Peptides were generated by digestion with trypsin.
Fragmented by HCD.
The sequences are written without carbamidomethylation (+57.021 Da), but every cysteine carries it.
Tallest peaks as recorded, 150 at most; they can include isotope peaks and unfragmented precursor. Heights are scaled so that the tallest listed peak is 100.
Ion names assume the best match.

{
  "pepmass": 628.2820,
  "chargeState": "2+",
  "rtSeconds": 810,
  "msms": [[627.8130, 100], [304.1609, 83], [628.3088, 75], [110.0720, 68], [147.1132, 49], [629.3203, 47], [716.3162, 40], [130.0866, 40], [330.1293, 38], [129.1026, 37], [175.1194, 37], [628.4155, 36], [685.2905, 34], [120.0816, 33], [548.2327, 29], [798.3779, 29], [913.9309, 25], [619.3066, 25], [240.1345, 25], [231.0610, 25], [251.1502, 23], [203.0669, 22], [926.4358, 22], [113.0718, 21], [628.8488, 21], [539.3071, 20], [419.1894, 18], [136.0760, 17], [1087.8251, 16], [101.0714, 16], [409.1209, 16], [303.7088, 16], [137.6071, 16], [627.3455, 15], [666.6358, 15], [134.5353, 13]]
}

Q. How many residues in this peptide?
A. The peptide has 10 residues.

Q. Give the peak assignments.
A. y1+ +R = 175.1194, y2+ +E = 304.1609, y3+ +D = 419.1894, y4+ +E = 548.2327, y5+ +H = 685.2905, y6+ +L = 798.3779, y7+ +Q = 926.4358, b2+ +DD = 231.0610, b3+ +V = 330.1293, a2+ = 203.0669, internal-LH = 251.1502, Imm-Q = 101.0714, Imm-H = 110.0720

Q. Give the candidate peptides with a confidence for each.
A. DDVQLHEDER
Match confidence: secure, 99%

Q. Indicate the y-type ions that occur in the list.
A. y1, y2, y3, y4, y5, y6 and y7.